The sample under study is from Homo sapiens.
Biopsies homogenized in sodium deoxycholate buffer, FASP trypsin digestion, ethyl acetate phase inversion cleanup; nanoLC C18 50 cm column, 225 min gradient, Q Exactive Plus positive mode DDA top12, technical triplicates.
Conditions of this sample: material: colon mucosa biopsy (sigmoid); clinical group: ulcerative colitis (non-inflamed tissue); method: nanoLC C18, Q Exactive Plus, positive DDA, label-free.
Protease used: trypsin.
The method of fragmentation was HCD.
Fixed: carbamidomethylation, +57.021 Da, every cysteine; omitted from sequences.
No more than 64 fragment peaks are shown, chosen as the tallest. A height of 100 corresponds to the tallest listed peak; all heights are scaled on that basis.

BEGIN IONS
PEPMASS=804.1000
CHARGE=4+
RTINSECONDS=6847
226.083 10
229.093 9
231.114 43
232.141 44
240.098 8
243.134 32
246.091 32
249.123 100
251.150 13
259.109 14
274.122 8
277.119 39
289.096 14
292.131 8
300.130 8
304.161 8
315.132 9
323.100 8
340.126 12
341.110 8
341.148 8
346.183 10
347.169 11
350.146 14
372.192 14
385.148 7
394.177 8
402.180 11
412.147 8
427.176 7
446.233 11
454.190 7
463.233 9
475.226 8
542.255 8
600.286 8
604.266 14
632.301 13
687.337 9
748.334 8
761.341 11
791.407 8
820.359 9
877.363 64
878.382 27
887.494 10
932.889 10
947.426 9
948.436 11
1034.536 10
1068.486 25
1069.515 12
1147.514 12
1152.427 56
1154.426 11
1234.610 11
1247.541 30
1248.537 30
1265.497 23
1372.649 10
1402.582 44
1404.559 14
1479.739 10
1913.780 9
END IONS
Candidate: EFLENNAELCQPDHIHICDGSEEENGR picked at isotope +1
Estimated confidence: high
Cleavages seen: 12 of 26 | Stretches of unproven order: E1-F2, L3-E8, L9-Q11, P12-I15, C18-D19, S21-E22, G26-R27
Fragment matches: 229.093 -> int NN, 232.141 -> y2, 243.134 -> int LE, 249.123 -> a2, 251.150 -> int HI, 259.109 -> b2-H2O, 274.122 -> int LC, 277.119 -> b2, 289.096 -> int CQ, 300.130 -> int NNA, 315.132 -> int NAE, 341.148 -> int QPD, 346.183 -> y3, 350.146 -> int PDH, 372.192 -> b3-H2O, 402.180 -> int LCQ, 463.233 -> int PDHI, 475.226 -> y4, 600.286 -> int PDHIH, 604.266 -> y5, 820.359 -> y7, 877.363 -> y8, 932.889 -> y16^2, 947.426 -> b8, 948.436 -> b8+i, 1152.427 -> y10, 1265.497 -> y11, 1402.582 -> y12